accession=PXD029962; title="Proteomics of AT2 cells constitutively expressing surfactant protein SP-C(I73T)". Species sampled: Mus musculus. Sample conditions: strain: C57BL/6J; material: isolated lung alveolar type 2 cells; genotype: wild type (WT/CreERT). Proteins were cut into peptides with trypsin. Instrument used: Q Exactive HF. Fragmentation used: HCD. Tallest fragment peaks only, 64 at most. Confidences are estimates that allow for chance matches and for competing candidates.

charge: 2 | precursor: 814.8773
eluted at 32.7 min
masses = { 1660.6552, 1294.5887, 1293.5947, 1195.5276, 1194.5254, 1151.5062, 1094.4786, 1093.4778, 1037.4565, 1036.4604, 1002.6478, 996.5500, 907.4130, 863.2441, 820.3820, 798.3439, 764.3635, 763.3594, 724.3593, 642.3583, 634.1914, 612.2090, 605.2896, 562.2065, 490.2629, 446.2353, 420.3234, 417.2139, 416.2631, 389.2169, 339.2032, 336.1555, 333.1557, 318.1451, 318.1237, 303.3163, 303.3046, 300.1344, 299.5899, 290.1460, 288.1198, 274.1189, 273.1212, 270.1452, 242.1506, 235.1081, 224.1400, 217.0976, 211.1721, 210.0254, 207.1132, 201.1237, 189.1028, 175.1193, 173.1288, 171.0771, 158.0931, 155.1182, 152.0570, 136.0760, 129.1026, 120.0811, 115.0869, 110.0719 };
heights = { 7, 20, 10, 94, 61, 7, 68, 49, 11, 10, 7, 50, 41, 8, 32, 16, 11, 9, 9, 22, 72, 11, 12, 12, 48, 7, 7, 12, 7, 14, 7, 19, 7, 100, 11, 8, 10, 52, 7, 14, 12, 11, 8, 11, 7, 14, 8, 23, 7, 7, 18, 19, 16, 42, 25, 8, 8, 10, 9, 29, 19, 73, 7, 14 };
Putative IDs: {"FSTVTGESGSADTVRD": 0.99}
Formula: C66H105N19O29 | Theoretical neutral mass: 1627.7326 Da | Mass error: +4.6 ppm | Matched intensity: 46% | Cleavages seen: 12 of 15 | From protein: Catalase (Cat, P24270) | Residues: 113-128 | Measured neutral mass: 1627.740 Da | Specificity: one end was not made by the enzyme
Explained peaks: 120.08 is imm F, 173.13 is TV-CO internal, 201.12 is TV internal, 207.11 is a2, 217.10 is b2-H2O, 235.11 is b2, 273.12 is y2-NH3, 288.12 is TGE internal, 290.15 is y2, 318.15 is b3-H2O, 336.16 is b3, 389.22 is y3, 417.21 is b4-H2O, 490.26 is y4, 605.29 is y5, 763.36 is y7, 820.38 is y8, 907.41 is y9, 1036.46 is y10, 1037.46 is y10 isotope, 1093.48 is y11, 1194.53 is y12, 1293.59 is y13